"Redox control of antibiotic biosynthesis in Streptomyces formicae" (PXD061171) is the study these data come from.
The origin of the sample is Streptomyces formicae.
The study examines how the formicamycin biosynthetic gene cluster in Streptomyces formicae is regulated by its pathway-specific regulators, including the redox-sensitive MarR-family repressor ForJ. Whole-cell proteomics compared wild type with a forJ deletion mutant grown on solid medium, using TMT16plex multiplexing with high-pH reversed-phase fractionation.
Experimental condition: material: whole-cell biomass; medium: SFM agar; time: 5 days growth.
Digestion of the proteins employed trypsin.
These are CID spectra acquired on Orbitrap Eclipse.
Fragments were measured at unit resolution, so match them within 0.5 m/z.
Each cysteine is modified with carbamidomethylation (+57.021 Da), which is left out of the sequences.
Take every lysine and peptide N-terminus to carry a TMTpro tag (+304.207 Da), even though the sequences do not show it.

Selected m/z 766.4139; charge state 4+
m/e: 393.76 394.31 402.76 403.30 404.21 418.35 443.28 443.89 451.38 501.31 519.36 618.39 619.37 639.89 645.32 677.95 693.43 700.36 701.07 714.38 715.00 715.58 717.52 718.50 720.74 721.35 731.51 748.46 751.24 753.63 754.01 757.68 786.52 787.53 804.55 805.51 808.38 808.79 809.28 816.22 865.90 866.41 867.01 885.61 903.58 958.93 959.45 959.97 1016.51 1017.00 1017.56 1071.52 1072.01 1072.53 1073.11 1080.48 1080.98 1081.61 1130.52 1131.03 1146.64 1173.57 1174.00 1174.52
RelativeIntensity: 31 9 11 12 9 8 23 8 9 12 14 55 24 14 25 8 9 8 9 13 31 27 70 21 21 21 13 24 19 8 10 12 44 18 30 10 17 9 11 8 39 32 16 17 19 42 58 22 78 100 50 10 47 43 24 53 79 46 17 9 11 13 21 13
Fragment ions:
  418.35 b1+
  443.89 y12+++
  501.31 b2-H2O+ or y14+++
  519.36 b2+
  618.39 b3+
  619.37 b3+ iso1
  639.89 y17+++
  677.95 y18+++
  700.36 y13++
  717.52 b4+
  718.50 b4+ iso1
  751.24 y14++
  754.01 y20+++
  786.52 b5-H2O+
  787.53 b5-H2O+ iso1
  804.55 b5+
  805.51 b5+ iso1
  808.38 y15++
  816.22 y22+++
  865.90 y16++
  885.61 b6-H2O+
  903.58 b6+
  959.45 y17++
  1017.00 y18++
  1080.98 y19++
  1130.52 y20++
  1146.64 b8+
  1174.00 y21++
Potential peptides:
1) LTVVSVQDWDDTAVHIAQHNALIGR: firm
Theoretical neutral mass: 3061.6270 Da
Precursor mass error: -0.2 ppm
Share of listed intensity explained: 48%
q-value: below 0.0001
Species: Streptomyces formicae
Order not fixed by the main ion series: V14-R25